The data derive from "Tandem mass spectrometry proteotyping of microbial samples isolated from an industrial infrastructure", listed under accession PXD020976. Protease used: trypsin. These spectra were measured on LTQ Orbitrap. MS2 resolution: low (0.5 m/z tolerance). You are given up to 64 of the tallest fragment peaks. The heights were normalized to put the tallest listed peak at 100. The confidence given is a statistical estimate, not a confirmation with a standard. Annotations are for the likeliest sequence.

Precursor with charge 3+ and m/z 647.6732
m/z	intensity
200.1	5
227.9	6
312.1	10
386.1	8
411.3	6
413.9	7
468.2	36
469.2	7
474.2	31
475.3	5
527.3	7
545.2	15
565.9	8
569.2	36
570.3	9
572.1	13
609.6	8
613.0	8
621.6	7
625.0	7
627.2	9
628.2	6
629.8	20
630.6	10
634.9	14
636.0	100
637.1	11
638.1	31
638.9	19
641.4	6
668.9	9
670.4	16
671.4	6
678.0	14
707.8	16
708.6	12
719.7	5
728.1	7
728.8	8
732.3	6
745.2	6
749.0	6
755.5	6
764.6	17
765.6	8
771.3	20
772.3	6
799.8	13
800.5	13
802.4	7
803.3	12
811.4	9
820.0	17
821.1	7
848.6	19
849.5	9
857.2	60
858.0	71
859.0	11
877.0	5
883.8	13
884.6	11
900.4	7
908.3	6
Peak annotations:
mz,ion
312.1,y2
411.3,y3
468.2,y4
569.2,y5
670.4,y6
771.3,y7
900.4,y8
565.9,y10^2
707.8,y13^2
764.6,y14^2
799.8,y15^2
857.2,y16^2
572.1,y16^3
227.9,b2
527.3,b5
811.4,b8
636.0,b12^2
883.8,b17^2
678.0,b13-H2O^2
200.1,a2
386.1,y7^2 or a4
469.2,y4+i
570.3,y5+i
671.4,y6+i
772.3,y7+i
Putative peptide: NLDAIKGVTEETTTGVHR
Estimated confidence: 99%
Other candidates: none in contention
PTMs: none
Molecular formula: C81H137N25O30
Precursor error: +0.7 ppm
Explained intensity: 49%
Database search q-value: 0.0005
Neutral mass: 1939.998 Da